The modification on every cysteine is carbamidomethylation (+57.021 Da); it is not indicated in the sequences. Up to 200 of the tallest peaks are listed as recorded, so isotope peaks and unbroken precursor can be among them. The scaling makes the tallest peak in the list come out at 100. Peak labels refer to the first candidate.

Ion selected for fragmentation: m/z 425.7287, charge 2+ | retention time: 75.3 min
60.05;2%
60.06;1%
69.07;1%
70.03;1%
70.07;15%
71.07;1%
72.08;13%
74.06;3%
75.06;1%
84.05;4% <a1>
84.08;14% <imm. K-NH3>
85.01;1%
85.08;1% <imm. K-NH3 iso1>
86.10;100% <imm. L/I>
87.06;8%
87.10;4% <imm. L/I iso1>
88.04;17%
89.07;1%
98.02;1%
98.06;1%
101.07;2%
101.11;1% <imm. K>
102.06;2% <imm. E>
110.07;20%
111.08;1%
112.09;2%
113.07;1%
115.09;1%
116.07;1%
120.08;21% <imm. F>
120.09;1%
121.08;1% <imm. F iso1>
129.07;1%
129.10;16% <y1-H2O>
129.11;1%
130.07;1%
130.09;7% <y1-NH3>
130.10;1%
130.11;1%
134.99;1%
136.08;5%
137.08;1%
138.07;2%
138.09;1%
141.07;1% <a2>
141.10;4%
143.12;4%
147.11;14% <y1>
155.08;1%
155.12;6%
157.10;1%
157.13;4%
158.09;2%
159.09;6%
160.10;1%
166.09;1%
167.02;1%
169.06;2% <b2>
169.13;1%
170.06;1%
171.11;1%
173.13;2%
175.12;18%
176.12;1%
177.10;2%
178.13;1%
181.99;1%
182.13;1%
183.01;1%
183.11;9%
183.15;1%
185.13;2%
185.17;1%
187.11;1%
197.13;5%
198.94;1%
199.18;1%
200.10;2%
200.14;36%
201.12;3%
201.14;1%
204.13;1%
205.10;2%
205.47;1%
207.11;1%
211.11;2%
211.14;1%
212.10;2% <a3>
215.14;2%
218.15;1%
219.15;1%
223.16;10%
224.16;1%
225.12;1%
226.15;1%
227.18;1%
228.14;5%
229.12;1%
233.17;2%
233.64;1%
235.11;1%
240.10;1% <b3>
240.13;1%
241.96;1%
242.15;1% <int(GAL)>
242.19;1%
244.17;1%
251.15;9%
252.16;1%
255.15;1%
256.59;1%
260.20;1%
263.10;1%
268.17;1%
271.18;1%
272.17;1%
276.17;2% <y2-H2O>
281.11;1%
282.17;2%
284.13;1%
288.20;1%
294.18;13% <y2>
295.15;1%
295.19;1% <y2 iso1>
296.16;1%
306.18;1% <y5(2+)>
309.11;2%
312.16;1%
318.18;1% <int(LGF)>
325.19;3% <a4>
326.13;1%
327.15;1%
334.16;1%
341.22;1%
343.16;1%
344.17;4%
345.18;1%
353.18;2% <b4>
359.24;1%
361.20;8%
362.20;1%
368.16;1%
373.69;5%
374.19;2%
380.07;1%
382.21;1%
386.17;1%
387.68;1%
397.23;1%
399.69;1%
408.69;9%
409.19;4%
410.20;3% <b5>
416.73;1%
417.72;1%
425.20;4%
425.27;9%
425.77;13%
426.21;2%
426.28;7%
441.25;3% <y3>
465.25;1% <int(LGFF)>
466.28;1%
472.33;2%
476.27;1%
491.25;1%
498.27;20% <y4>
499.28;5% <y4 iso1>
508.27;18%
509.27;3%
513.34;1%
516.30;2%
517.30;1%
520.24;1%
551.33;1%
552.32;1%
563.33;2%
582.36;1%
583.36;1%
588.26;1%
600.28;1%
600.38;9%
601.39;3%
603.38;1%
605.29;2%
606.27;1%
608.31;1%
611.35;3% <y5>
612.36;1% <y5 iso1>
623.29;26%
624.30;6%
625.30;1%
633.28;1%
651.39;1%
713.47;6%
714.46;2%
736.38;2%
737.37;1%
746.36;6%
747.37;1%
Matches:
  (pyro)-EGALGFFK (75%)
Neutral mass: 849.443 Da

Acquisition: The sample material stems from Homo sapiens. The digesting enzyme was trypsin. Note that the data were acquired on Q Exactive HF with HCD fragmentation.